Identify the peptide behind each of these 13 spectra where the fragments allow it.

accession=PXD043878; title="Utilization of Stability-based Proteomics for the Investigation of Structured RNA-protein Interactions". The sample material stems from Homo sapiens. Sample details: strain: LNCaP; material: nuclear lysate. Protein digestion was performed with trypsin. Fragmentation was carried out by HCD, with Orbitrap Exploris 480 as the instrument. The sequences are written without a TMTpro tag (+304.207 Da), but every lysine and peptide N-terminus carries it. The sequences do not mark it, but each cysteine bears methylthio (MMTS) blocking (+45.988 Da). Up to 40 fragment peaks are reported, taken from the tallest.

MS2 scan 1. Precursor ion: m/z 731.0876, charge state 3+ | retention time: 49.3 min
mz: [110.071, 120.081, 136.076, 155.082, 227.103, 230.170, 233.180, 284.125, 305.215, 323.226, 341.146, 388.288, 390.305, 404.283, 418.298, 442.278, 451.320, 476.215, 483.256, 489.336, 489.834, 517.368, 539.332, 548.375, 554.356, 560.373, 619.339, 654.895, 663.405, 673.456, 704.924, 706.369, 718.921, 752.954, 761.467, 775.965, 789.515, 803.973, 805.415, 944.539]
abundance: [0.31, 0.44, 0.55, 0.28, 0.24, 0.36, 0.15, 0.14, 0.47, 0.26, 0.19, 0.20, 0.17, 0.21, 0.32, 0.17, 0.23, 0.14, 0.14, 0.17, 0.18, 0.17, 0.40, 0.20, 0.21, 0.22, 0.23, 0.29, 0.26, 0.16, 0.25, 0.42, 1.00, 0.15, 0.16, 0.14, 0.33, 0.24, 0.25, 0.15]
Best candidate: IKQESNQIGPEGGIL
Conf.: 80%
Alternatives: none
Peaks accounted for:
* 284.13 = internal GPE
* 305.22 = intact tag
* 341.15 = internal GPEG
* 390.31 = a1
* 418.30 = b1
* 489.83 = b3++
* 554.36 = b4++
* 654.90 = b6++
* 718.92 = b7++
* 803.97 = b9++

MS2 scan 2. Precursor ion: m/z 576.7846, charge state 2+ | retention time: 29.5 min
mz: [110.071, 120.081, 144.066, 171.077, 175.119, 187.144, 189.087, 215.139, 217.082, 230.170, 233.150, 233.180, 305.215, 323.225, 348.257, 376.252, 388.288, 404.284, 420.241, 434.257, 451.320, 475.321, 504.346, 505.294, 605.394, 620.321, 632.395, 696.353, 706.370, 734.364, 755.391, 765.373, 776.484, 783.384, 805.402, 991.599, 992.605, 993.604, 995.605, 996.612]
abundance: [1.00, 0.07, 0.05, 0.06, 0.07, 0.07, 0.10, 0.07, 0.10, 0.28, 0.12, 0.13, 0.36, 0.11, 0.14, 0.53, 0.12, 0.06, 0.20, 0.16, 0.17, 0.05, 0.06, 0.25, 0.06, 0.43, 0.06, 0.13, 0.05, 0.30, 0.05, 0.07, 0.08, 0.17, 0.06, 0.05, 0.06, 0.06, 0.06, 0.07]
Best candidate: AEDNADTL
Conf.: 99%
Alternatives: none
Peaks accounted for:
* 215.14 = y2-H2O
* 233.15 = y2
* 305.22 = intact tag
* 348.26 = a1
* 376.25 = b1
* 505.29 = b2
* 620.32 = b3
* 706.37 = a4
* 734.36 = b4
* 805.40 = b5

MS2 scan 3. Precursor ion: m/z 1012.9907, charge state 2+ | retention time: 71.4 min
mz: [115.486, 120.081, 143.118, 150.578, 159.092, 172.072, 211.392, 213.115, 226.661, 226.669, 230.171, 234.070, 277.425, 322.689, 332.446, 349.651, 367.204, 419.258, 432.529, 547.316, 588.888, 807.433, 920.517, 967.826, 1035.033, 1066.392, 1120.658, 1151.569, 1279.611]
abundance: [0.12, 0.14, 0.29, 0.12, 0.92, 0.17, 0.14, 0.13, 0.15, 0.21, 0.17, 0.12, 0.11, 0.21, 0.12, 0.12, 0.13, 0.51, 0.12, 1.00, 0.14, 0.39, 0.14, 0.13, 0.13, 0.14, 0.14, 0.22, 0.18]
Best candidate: NQPYIDDEWSGLNGL
Conf.: 85%
Alternatives: none
Peaks accounted for:
* 159.09 = imm(W)
* 172.07 = internal NG
* 419.26 = b1
* 547.32 = b2
* 807.43 = b4
* 920.52 = b5
* 1279.61 = b8

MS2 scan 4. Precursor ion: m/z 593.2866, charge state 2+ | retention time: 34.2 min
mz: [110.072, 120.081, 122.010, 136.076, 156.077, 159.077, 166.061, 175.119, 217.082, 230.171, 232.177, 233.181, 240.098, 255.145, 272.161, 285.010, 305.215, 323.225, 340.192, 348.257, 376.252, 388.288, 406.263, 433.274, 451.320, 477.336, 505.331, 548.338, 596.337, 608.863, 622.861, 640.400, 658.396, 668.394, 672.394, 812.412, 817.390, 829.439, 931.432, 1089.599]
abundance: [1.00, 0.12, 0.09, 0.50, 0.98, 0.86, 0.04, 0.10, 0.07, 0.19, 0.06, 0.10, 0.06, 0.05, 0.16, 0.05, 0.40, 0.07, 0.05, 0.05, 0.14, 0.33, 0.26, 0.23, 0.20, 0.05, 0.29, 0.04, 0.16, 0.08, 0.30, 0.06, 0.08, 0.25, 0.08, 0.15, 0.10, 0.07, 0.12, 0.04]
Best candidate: TVYCNVH
Conf.: 99%
Alternatives: none
Peaks accounted for:
* 110.07 = imm(H)
* 136.08 = imm(Y)
* 156.08 = y1
* 255.15 = y2
* 305.22 = intact tag
* 406.26 = b1
* 477.34 = a2
* 505.33 = b2
* 640.40 = a3
* 668.39 = b3
* 817.39 = b4
* 931.43 = b5

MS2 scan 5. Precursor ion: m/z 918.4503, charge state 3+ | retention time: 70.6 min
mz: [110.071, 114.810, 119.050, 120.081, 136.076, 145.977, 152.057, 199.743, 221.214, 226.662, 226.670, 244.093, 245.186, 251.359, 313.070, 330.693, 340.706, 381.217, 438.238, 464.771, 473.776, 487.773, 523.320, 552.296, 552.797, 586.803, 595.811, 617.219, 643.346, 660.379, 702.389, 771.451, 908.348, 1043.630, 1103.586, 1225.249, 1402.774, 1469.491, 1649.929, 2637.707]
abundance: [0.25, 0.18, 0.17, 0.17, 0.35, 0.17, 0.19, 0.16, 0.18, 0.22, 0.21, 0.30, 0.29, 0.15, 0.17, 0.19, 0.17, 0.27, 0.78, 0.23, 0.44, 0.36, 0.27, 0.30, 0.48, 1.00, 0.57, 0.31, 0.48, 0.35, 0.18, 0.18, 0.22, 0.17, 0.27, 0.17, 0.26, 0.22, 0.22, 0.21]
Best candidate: FAHTNVESLVNEYDDNGEGIIL
Conf.: 90%
Alternatives: none
Peaks accounted for:
* 110.07 = imm(H)
* 120.08 = imm(F)
* 136.08 = imm(Y)
* 244.09 = internal NE
* 245.19 = y2
* 330.69 = b3++
* 381.22 = b4++
* 438.24 = b5++
* 487.77 = b6++
* 523.32 = b2
* 552.30 = b7++
* 586.80 = b8-H2O++
* 595.81 = b8++
* 643.35 = b9-H2O++
* 660.38 = b3
* 1103.59 = b7
* 1402.77 = b10

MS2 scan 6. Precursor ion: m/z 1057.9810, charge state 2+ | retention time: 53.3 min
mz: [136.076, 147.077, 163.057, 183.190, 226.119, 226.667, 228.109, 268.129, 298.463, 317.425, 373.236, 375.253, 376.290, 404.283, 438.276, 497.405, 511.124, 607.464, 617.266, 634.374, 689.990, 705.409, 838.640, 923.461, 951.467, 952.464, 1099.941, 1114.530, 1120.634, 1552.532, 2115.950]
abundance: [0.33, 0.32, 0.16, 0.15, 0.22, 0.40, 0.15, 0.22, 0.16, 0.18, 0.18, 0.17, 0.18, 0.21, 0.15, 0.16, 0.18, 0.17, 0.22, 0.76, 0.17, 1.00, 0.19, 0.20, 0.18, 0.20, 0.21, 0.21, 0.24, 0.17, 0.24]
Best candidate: VTEAPCYPGAPSTEASGQ
Conf.: 90%
Alternatives: none
Peaks accounted for:
* 136.08 = imm(Y)
* 147.08 = y1
* 226.12 = internal PGA
* 376.29 = a1
* 404.28 = b1
* 634.37 = b3
* 705.41 = b4
* 923.46 = a6
* 951.47 = b6
* 952.46 = b6 isotope
* 1114.53 = b7

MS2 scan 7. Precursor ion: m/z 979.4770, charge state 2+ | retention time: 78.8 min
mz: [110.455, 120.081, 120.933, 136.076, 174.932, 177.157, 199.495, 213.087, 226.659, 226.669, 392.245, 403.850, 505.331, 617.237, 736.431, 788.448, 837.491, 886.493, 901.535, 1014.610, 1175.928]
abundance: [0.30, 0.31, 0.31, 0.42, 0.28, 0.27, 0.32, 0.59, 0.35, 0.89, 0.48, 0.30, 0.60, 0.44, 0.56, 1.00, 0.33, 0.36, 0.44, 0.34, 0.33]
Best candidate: SLPADILYEDQQCL
Conf.: 90%
Alternatives: none
Peaks accounted for:
* 136.08 = imm(Y)
* 392.25 = b1
* 505.33 = b2
* 788.45 = b5
* 901.54 = b6
* 1014.61 = b7

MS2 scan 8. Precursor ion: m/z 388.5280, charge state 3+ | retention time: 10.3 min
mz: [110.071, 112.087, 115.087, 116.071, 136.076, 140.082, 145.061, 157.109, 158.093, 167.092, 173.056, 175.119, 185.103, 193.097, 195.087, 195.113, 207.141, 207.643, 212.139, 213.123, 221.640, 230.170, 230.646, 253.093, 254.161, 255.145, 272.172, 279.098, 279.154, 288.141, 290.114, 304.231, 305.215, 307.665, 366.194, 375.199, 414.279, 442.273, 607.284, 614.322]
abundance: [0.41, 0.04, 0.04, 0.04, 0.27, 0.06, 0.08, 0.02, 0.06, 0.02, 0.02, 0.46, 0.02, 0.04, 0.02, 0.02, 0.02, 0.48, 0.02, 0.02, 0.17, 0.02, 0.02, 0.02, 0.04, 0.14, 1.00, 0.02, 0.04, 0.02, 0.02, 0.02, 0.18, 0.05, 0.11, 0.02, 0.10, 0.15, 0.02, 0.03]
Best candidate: HN[Deamidated]GYDPR
Conf.: 95%
Alternatives: none
Peaks accounted for:
* 110.07 = imm(H)
* 112.09 = imm(R-NH3)
* 136.08 = imm(Y)
* 145.06 = internal N[Deamidated]G-CO
* 157.11 = y1-H2O
* 158.09 = y1-NH3
* 173.06 = internal N[Deamidated]G
* 175.12 = y1
* 221.64 = b1++
* 254.16 = y2-H2O
* 255.15 = y2-NH3
* 272.17 = y2
* 279.10 = internal YD
* 279.15 = b2++
* 305.22 = intact tag
* 307.67 = b3++
* 414.28 = a1
* 442.27 = b1
* 607.28 = y5
* 614.32 = b3

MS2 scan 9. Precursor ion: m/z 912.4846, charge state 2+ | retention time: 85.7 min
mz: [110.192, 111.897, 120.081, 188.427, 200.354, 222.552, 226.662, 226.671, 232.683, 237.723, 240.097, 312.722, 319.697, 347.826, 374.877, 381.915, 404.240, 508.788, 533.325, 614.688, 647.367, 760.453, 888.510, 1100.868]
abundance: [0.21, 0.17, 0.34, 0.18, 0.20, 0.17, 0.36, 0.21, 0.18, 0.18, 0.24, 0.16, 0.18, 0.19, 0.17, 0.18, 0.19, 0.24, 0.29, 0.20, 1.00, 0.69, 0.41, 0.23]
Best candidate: LDNLQQEIDFLTA
Conf.: 70%
Alternatives: none
Peaks accounted for:
* 120.08 = imm(F)
* 533.33 = b2
* 647.37 = b3
* 760.45 = b4
* 888.51 = b5

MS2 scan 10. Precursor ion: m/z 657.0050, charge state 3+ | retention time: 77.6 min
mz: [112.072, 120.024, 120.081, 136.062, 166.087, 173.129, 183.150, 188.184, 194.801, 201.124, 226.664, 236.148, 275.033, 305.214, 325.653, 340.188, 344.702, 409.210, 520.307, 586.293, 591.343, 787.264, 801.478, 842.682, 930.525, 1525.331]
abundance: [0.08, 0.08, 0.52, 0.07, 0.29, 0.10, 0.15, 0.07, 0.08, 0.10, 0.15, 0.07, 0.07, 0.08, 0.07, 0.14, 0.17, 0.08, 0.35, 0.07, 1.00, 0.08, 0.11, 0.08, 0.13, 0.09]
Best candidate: SQAPLESSLDSLGDVF
Conf.: 90%
Alternatives: none
Peaks accounted for:
* 120.08 = imm(F)
* 166.09 = y1
* 173.13 = internal SL-CO
* 201.12 = internal SL
* 305.21 = intact tag
* 340.19 = internal PLE
* 520.31 = b2
* 591.34 = b3
* 801.48 = b5
* 930.53 = b6

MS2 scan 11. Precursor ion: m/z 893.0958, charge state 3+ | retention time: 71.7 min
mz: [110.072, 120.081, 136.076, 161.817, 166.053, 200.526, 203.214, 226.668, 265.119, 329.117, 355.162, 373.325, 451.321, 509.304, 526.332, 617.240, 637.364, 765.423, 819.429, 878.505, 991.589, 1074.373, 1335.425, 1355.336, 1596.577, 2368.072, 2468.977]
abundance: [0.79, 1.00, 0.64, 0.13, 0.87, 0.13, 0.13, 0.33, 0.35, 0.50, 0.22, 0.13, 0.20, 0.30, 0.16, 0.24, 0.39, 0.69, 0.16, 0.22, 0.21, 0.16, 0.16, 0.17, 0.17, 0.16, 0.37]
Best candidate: GFQQILAGEYDHLPEQAFYM[Oxidation]
Conf.: 90%
Alternatives: none
Peaks accounted for:
* 110.07 = imm(H)
* 120.08 = imm(F)
* 136.08 = imm(Y)
* 166.05 = y1
* 265.12 = y2-CH4SO
* 329.12 = y2
* 355.16 = internal PEQ
* 509.30 = b2
* 637.36 = b3
* 765.42 = b4
* 878.51 = b5
* 991.59 = b6

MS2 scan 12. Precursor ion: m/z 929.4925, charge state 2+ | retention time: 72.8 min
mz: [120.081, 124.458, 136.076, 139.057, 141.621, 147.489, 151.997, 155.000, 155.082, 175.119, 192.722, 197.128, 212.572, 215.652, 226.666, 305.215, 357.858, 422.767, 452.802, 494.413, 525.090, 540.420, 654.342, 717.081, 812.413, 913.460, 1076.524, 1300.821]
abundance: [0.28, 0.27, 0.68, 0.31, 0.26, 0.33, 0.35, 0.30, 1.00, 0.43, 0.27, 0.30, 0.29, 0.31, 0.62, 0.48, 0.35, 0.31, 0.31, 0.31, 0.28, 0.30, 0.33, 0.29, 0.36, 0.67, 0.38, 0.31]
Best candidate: AYDGTTYLPGIVGLN
Conf.: 55%
Alternatives: none
Peaks accounted for:
* 136.08 = imm(Y)
* 305.22 = intact tag
* 654.34 = b3
* 812.41 = b5
* 913.46 = b6
* 1076.52 = b7

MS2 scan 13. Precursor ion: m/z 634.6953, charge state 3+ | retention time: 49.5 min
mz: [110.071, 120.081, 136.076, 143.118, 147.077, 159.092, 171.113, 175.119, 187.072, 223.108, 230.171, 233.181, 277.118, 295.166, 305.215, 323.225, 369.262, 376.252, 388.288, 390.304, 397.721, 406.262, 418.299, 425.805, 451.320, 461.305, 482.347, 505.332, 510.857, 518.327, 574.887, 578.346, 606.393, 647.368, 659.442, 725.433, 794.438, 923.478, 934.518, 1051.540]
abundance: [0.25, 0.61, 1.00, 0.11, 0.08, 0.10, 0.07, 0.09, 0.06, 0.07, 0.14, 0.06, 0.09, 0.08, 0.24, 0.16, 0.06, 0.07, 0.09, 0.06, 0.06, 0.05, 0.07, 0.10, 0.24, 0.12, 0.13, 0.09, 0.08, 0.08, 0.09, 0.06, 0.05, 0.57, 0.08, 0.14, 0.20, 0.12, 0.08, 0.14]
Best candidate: KILGQEGDASYL
Conf.: 90%
Alternatives: none
Peaks accounted for:
* 136.08 = imm(Y)
* 295.17 = y2
* 305.22 = intact tag
* 369.26 = b1++
* 425.81 = b2++
* 482.35 = b3++
* 510.86 = b4++
* 574.89 = b5++
* 725.43 = b8++